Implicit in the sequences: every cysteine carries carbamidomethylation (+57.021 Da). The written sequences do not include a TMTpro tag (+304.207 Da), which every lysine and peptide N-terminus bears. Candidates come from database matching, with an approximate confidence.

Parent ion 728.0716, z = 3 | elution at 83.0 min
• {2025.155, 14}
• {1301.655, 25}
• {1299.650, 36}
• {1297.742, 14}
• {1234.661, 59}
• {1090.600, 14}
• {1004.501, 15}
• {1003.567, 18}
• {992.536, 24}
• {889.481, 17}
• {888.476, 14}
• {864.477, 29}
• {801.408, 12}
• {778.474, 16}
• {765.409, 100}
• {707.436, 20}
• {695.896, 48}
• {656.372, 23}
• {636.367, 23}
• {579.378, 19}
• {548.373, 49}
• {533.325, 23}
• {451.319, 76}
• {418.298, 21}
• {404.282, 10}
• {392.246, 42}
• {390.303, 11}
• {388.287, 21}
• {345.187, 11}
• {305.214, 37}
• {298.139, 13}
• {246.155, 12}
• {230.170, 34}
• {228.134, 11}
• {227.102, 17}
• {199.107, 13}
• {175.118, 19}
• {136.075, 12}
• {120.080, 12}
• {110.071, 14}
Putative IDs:
#1 SPFEVQVSPEAGAQK | secure
Mods: only the fixed ones; Elemental formula: C85[13C]14H158N20[15N]4O30; Bonds covered: 9 of 14; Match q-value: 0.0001; Observed mass: 2181.193 Da; Residues whose order the peaks leave open: P2-F3, V7-E10, G12-A13
Identified fragments: immonium F = 120.08; internal PEA = 298.14; intact tag = 305.21; b1 = 392.25; y1 = 451.32; y2 = 579.38; b3 = 636.37; y4 = 707.44; b4 = 765.41; y5 = 778.47; b5 = 864.48; b6 = 992.54

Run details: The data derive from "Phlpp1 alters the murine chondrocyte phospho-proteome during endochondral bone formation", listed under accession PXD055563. Taxon: Mus musculus. Sample details: material: chondrocytes; extract: total protein (unenriched); fraction: 04. Cleaved with trypsin. Mass spectrometer used: Orbitrap Fusion Lumos.